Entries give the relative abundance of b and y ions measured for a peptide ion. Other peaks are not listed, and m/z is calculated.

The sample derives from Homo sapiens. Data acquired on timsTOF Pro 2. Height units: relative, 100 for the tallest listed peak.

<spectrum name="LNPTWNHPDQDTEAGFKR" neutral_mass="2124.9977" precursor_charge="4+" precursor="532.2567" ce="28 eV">
<mass>289.674 303.214 325.187 354.195 404.719 450.282 462.233 507.304 526.262 538.251 578.341 583.775 602.281 612.314 632.302 700.831 707.383 757.853 808.431 850.892 901.416 923.458 1051.517 1263.596</mass>
<I>9 55 49 41 35 54 22 45 17 35 100 36 23 23 64 53 64 29 64 18 50 17 24 53</I>
<annotation>"y5(2+)" "y2" "b3" "y6(2+)" "y7(2+)" "y3" "y8(2+)" "y4" "y9(2+)" "b9(2+)" "y5" "y10(2+)" "b10(2+)" "b5" "y11(2+)" "y12(2+)" "y6" "y13(2+)" "y7" "y14(2+)" "y15(2+)" "y8" "y9" "y11"</annotation>
</spectrum>

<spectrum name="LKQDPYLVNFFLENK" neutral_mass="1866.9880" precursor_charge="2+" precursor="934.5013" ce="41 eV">
<mass>370.245 390.198 485.272 503.282 650.351 745.388 797.419 858.472 911.462 957.540 1010.531 1071.583 1218.652 1365.720 1383.731 1478.804 1498.758 1607.847 1626.816</mass>
<I>100 61 46 51 52 14 14 52 35 97 67 41 81 29 49 28 14 34 15</I>
<annotation>"b3" "y3" "b4" "y4" "y5" "b6" "y6" "b7" "y7" "b8" "y8" "b9" "b10" "b11" "y11" "b12" "y12" "b13" "y13"</annotation>
</spectrum>

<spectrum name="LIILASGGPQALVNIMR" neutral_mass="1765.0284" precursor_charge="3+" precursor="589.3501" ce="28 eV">
<mass>340.259 419.243 453.344 521.297 524.381 533.286 578.319 611.413 621.835 632.355 713.895 725.456 745.439 816.476 944.535 1021.604 1041.587 1155.630 1313.699</mass>
<I>88 50 32 43 41 37 95 77 100 32 67 23 21 16 55 21 32 21 22</I>
<annotation>"b3" "y3" "b4" "y9(2+)" "b5" "y4" "y11(2+)" "b6" "y12(2+)" "y5" "y14(2+)" "b8" "y6" "y7" "y8" "b11" "y9" "y11" "y13"</annotation>
</spectrum>

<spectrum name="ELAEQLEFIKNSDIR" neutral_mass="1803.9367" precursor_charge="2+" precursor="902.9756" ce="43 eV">
<mass>288.203 314.171 443.214 490.262 571.272 604.305 684.356 732.400 813.399 845.484 960.467 992.552 1121.595 1234.679 1362.738 1517.748</mass>
<I>60 62 81 81 29 74 76 24 60 100 24 74 81 62 55 60</I>
<annotation>"y2" "b3" "b4" "y4" "b5" "y5" "b6" "y6" "b7" "y7" "b8" "y8" "y9" "y10" "y11" "b13"</annotation>
</spectrum>

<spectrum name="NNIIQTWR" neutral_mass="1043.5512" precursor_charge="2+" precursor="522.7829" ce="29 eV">
<mass>229.093 342.177 361.198 455.261 462.246 590.305 703.389 816.473 930.516</mass>
<I>15 25 9 12 42 91 100 32 2</I>
<annotation>"b2" "b3" "y2" "b4" "y3" "y4" "y5" "y6" "y7"</annotation>
</spectrum>

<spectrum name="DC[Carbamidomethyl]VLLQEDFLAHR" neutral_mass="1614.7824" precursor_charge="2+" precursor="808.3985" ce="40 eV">
<mass>276.065 312.178 375.133 383.215 488.217 496.299 601.301 643.367 758.394 887.437 1015.496 1128.580 1241.664 1340.732</mass>
<I>31 39 28 26 45 8 16 30 21 100 25 17 28 36</I>
<annotation>"b2" "y2" "b3" "y3" "b4" "y4" "b5" "y5" "y6" "y7" "y8" "y9" "y10" "y11"</annotation>
</spectrum>

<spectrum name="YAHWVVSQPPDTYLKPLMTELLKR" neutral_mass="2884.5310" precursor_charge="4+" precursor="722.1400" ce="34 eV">
<mass>303.214 372.167 378.695 380.240 416.298 422.211 486.240 529.382 534.767 550.828 558.246 614.876 640.807 657.314 658.425 671.418 752.950 756.383 759.472 803.473 829.404 843.415 860.987 890.513 909.513 941.978 958.040 971.473 998.520 1003.597 1100.650 1115.119 1228.745 1280.606 1341.829</mass>
<I>16 34 28 56 40 69 20 19 33 34 36 31 36 45 17 50 33 39 29 62 55 38 52 41 66 32 100 19 15 15 11 31 35 32 8</I>
<annotation>"y2" "b3" "b6(2+)" "y6(2+)" "y3" "b7(2+)" "b8(2+)" "y4" "b9(2+)" "y9(2+)" "b4" "y10(2+)" "b11(2+)" "b5" "y5" "y11(2+)" "y12(2+)" "b6" "y6" "y13(2+)" "b14(2+)" "b7" "y14(2+)" "y7" "y15(2+)" "b16(2+)" "y16(2+)" "b8" "b17(2+)" "y8" "y9" "y19(2+)" "y10" "b11" "y11"</annotation>
</spectrum>